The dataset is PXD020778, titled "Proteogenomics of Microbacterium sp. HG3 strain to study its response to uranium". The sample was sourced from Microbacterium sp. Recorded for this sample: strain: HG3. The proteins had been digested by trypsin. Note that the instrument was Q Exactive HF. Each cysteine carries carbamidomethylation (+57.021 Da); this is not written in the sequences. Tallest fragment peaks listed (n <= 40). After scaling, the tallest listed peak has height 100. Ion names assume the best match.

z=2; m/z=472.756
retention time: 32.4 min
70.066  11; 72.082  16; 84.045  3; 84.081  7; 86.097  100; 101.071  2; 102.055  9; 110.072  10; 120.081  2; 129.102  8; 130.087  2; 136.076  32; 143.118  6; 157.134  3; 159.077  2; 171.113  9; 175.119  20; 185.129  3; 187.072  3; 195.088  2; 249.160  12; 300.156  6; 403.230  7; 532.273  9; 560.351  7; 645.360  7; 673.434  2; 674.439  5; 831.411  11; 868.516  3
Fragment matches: y1 +R at 175.119 | y3 +VE at 403.230 | y4 +E at 532.273 | y5 +L at 645.360 | b2 +LG at 171.113 | b3 +E at 300.156 | a2 at 143.118 | internal-GE-CO at 159.077 | internal-GE at 187.072 | V immonium at 72.082 | E-H2O immonium at 84.045 | L/I immonium at 86.097 | E immonium at 102.055
Sequence: LGELEVER
Assignment confidence: near certain
Mods: none; Calculated monoisotopic mass: 943.4975 Da; Matched intensity: 62%; Cleavages seen: 5 of 7; Observed mass: 943.497 Da; Order not shown by the fragments: L1-G2, V6-E7